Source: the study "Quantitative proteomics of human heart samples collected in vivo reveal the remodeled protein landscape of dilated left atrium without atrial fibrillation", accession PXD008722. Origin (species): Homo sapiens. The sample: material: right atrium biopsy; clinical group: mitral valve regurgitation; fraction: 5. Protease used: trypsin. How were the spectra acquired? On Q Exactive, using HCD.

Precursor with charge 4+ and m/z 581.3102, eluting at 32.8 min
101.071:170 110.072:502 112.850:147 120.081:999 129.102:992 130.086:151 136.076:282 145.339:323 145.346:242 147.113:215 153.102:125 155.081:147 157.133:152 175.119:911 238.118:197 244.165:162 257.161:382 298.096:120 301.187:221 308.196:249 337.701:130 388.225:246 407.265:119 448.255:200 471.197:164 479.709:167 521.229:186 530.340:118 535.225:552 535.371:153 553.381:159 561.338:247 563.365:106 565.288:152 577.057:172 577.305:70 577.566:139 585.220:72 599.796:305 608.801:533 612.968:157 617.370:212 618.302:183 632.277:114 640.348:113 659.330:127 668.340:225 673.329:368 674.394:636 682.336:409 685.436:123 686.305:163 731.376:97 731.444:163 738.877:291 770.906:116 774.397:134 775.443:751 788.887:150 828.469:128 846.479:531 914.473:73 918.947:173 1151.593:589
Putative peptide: KATSEIFHSQSFLATGSNLRK - 0.99
Modifications: none
Cleavages seen: 11 of 20
Species: Homo sapiens
Order not fixed by the main ion series: K1-T3, S4-H8, S9-Q10, N18-R20
Peak annotations: 101.071 (immonium Q) | 110.072 (immonium H) | 120.081 (immonium F) | 129.102 (y1-H2O) | 130.086 (y1-NH3) | 147.113 (y1) | 257.161 (y4-NH3^2) | 301.187 (b3) | 337.701 (y6^2) | 530.340 (y4) | 565.288 (b10^2) | 577.057 (prec-NH3^4) | 577.305 (prec-NH3^4+i) | 599.796 (b11-H2O^2) | 608.801 (b11^2) | 617.370 (y5) | 673.329 (b12-H2O^2) | 674.394 (y6) | 682.336 (b12^2) | 738.877 (b13^2) | 774.397 (b14^2) | 775.443 (y7) | 828.469 (y8-H2O) | 846.479 (y8) | 914.473 (b8)